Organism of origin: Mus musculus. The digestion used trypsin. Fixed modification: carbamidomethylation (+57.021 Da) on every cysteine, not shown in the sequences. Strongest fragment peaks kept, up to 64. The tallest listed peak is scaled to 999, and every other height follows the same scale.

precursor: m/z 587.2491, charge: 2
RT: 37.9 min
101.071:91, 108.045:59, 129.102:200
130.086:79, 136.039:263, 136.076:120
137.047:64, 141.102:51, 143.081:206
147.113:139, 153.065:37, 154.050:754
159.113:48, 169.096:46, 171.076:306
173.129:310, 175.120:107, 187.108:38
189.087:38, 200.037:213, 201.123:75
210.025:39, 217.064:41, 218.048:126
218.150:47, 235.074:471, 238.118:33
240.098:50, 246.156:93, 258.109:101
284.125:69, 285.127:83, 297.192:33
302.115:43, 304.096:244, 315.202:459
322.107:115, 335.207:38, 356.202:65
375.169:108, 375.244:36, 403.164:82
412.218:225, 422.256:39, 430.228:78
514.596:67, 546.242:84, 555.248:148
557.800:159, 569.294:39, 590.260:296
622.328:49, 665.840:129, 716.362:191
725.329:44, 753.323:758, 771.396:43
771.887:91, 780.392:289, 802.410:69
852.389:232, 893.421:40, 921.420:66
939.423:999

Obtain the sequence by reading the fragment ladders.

Neutral precursor mass: 1172.484 Da, from m/z 587.2491 at charge 2+.

Beginning at water plus a proton (19.018), read the y ions from the C-terminus:
y1 147.113: +128.095 = K
y2 218.150: +71.037 = A
y3 315.202: +97.052 = P
y4 430.228: +115.026 = a gap consistent with D
y5 590.260: +160.032 = C(+57.02)
y6 753.323: +163.063 = Y
y7 852.389: +99.066 = V
y8 939.423: +87.034 = S
What is left from the last y ion to MH+: 234.07 = perhaps M(+15.99) + S (order unknown)

The b series is read from the N-terminus and starts from a proton (1.007):
b2 235.074: +234.067 = perhaps M(+15.99) + S (order unknown)
b3 322.107: +87.033 = S

These steps get as far as [gap 234.067]SVYC[gap 115.026]PAK, leaving the gaps open.

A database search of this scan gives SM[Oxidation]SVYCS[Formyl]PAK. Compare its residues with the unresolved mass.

SM[Oxidation] weighs 234.067, for the gap of 234.067.
S[Formyl] weighs 115.027, for the gap of 115.026.
Peptide mass: 1172.484 Da (calculated).

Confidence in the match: high
Ion assignments: 147.113 is y1, 218.150 is y2, 315.202 is y3, 430.228 is y4, 590.260 is y5, 753.323 is y6, 852.389 is y7, 939.423 is y8, 235.074 is b2, 322.107 is b3, 129.102 is y1-H2O, 130.086 is y1-NH3, 201.123 is y2-NH3, 297.192 is y3-H2O, 412.218 is y4-H2O, 921.420 is y8-H2O, 171.076 is b2-CH4SO, 217.064 is b2-H2O, 258.109 is b3-CH4SO, 304.096 is b3-H2O, 403.164 is b4-H2O, 555.248 is parent-CH4SO++, 141.102 is int. PA-CO, 159.113 is int. SV-CO, 169.096 is int. PA, 187.108 is int. SV, 284.125 is int. S[Formyl]PA, 136.076 is Imm-Y